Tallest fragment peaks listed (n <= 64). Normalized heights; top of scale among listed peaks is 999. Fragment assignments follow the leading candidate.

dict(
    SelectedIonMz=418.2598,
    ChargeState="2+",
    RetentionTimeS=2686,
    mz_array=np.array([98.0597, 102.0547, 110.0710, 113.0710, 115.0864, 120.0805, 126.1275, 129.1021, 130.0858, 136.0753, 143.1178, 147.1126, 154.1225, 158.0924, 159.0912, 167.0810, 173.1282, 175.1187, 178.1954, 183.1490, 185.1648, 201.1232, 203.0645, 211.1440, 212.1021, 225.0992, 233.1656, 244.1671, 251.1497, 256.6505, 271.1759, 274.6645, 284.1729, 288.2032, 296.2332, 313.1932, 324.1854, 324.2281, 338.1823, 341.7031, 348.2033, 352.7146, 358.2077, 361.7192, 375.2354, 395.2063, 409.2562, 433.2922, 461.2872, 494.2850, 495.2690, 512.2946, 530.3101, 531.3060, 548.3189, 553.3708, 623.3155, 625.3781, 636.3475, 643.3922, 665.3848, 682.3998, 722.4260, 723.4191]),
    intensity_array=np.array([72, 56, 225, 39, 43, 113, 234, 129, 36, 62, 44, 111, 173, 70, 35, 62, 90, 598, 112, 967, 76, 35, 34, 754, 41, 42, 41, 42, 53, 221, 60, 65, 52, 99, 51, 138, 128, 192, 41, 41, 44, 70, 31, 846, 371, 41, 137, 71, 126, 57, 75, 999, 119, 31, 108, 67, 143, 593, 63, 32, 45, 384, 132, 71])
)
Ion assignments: 175.1187 y1 +R, 288.2032 y2 +L, 375.2354 y3 +S, 512.2946 y4 +H, 256.6505 y4++, 625.3781 y5 +I, 313.1932 y5++, 722.4260 y6 +P, 361.7192 y6++, 211.1440 b2 +LP, 324.2281 b3 +I, 461.2872 b4 +H, 548.3189 b5 +S, 274.6645 b5++, 158.0924 y1-NH3, 271.1759 y2-NH3, 358.2077 y3-NH3, 494.2850 y4-H2O, 495.2690 y4-NH3, 352.7146 y6-H2O++, 530.3101 b5-H2O, 643.3922 b6-H2O, 183.1490 a2, 296.2332 a3, 433.2922 a4, 409.2562 precursor-H2O++, 173.1282 SL-CO internal, 201.1232 SL internal, 225.0992 HS internal, 251.1497 IH internal, 338.1823 IHS internal, 348.2033 PIH internal, 110.0710 immonium H
Candidates:
1. LPIHSLR (confidence 0.50)
2. IPLHSLR (confidence 0.50)
These differ only by I and L, which have the same mass.
Precursor neutral mass: 834.505 Da

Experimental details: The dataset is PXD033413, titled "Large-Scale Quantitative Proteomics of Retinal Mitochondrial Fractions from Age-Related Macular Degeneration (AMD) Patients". The sample was prepared from Homo sapiens. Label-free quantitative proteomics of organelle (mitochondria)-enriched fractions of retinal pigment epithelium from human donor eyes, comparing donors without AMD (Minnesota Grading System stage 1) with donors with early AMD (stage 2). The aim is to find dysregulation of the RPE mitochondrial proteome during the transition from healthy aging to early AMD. Sample details: material: retinal pigment epithelium, organelle-enriched fraction; clinical group: early AMD (Minnesota Grading System stage 2). The digesting enzyme was trypsin. Recorded on Orbitrap Fusion Lumos.